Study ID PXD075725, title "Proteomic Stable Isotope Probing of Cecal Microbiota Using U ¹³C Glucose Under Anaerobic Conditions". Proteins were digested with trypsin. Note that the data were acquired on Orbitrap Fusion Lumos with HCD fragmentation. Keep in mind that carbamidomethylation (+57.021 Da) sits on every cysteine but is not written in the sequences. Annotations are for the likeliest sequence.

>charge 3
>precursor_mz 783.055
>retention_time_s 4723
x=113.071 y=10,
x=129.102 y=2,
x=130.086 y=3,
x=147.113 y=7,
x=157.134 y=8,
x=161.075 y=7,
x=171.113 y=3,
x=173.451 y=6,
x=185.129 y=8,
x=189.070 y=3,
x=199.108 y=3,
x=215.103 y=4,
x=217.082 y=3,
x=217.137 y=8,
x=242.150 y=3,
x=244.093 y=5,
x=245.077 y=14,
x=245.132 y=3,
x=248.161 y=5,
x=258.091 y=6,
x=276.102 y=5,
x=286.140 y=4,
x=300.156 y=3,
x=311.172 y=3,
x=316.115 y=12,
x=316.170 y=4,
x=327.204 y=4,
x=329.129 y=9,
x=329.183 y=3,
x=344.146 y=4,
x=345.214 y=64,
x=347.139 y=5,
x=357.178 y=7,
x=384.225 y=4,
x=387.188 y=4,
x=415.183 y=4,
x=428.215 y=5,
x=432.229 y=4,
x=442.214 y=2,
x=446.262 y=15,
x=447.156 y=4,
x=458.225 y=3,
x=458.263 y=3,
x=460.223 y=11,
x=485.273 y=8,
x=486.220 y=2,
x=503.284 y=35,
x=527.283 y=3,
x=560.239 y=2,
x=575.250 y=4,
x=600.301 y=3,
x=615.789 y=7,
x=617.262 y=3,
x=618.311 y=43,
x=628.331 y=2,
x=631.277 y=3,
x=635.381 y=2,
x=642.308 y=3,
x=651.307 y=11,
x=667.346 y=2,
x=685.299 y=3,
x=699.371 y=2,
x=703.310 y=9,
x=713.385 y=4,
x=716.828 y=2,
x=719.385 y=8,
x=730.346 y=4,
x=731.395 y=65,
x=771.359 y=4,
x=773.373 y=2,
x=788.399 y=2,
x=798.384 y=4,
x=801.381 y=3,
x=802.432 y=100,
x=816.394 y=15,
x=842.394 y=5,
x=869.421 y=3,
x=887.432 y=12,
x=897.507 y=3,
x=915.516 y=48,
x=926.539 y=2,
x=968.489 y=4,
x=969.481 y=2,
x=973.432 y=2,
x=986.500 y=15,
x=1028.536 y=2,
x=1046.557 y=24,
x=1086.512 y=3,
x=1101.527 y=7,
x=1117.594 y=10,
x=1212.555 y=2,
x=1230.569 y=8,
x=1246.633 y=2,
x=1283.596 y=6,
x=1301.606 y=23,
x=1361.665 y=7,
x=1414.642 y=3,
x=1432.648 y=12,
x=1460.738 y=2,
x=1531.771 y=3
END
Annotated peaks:
m/z 147.113: y1+ +K
m/z 248.161: y2+ +T
m/z 345.214: y3+ +P
m/z 446.262: y4+ +T
m/z 503.284: y5+ +G
m/z 618.311: y6+ +D
m/z 731.395: y7+ +L
m/z 802.432: y8+ +A
m/z 915.516: y9+ +I
m/z 458.263: y9++
m/z 1046.557: y10+ +M
m/z 1117.594: y11+ +A
m/z 1246.633: y12+ +E
m/z 1361.665: y13+ +D
m/z 1460.738: y14+ +V
m/z 1531.771: y15+ +A
m/z 189.070: b2+ +GM
m/z 276.102: b3+ +S
m/z 347.139: b4+ +A
m/z 460.223: b5+ +L
m/z 575.250: b6+ +D
m/z 703.310: b7+ +Q
m/z 816.394: b8+ +I
m/z 887.432: b9+ +A
m/z 986.500: b10+ +V
m/z 1101.527: b11+ +D
m/z 1230.569: b12+ +E
m/z 1301.606: b13+ +A
m/z 1432.648: b14+ +M
m/z 129.102: y1-H2O+
m/z 130.086: y1-NH3+
m/z 327.204: y3-H2O+
m/z 485.273: y5-H2O+
m/z 600.301: y6-H2O+
m/z 713.385: y7-H2O+
m/z 897.507: y9-H2O+
m/z 258.091: b3-H2O+
m/z 329.129: b4-H2O+
m/z 442.214: b5-H2O+
m/z 685.299: b7-H2O+
m/z 798.384: b8-H2O+
m/z 869.421: b9-H2O+
m/z 968.489: b10-H2O+
m/z 969.481: b10-NH3+
m/z 1212.555: b12-H2O+
m/z 1283.596: b13-H2O+
m/z 1414.642: b14-H2O+
m/z 161.075: a2+
m/z 432.229: a5+
m/z 788.399: a8+
m/z 157.134: int(AL-CO)
m/z 171.113: int(AV)
m/z 185.129: int(AL)
m/z 199.108: int(TP)
m/z 215.103: int(VD)
m/z 217.082: int(DE-CO)
m/z 217.137: int(MI-CO)
m/z 242.150: int(QI)
m/z 244.093: int(DQ)
m/z 245.077: int(DE)
m/z 245.132: int(MI)
m/z 286.140: int(AVD)
m/z 300.156: int(ALD)
m/z 316.115: int(DEA)
m/z 316.170: int(AMI)
m/z 344.146: int(VDE)
m/z 357.178: int(LDQ)
m/z 387.188: int(SALD)
m/z 415.183: int(AVDE)
m/z 428.215: int(ALDQ)
m/z 447.156: int(DEAM)
Proposed peptide: GMSALDQIAVDEAMIALDGTPTK, high
PTMs: none
Chemical formula: C99H167N25O36S2
Calculated monoisotopic mass: 2346.1447 Da
Matched intensity: 88%
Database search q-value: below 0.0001
Measured neutral mass: 2346.143 Da